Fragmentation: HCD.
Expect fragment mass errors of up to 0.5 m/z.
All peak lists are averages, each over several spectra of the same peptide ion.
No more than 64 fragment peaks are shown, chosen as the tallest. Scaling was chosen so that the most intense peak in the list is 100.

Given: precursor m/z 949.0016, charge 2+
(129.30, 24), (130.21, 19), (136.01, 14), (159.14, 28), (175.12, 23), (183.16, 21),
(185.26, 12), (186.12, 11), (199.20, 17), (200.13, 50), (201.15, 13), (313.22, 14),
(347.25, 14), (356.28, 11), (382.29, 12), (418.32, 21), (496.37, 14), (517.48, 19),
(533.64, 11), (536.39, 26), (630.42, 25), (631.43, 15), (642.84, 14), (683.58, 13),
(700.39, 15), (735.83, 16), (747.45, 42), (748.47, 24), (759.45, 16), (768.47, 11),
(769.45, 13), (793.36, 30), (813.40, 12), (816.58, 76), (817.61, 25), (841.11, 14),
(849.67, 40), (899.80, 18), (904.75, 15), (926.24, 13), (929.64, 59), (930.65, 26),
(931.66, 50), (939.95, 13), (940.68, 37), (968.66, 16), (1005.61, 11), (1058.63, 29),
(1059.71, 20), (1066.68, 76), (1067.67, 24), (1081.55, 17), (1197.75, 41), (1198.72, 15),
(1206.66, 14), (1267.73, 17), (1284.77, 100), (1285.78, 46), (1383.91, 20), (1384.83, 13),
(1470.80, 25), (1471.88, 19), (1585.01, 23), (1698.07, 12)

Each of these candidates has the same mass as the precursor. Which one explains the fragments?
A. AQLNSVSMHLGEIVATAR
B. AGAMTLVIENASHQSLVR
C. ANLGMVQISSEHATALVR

A, peptide AQLNSVSMHLGEIVATAR. b and y ions matched to peaks: 26 for A, 5 for B and 5 for C.

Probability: 0.99
Identified fragments:
- 1284.77: y12
- 816.58: y8
- 1066.68: y10
- 929.64: y9
- 200.13: b2
- 1285.78: y12 M+1
- 1197.75: y11
- 849.67: y16(2+)
- 930.65: y9 M+1
- 630.42: y6
- 817.61: y8 M+1
- 1470.80: y14
- 1067.67: y10 M+1
- 175.12: y1
- 1585.01: y15
- 183.16: b2-NH3
- 418.32: y4
- 1383.91: y13
- 1471.88: y14 M+1
- 517.48: y5
- 1267.73: b12
- 1081.55: b10
- 759.45: y7
- 968.66: b9
- 904.75: y17-H2O(2+)
- 1198.72: y11 M+1
- 700.39: b7
- 496.37: b5-H2O
- 347.25: y3
- 313.22: b3
- 642.84: y12(2+)
- 683.58: y13-H2O(2+) or b7-NH3
- 939.95: p-H2O(2+)
- 1384.83: y13 M+1
- 813.40: b8-H2O
- 1698.07: y16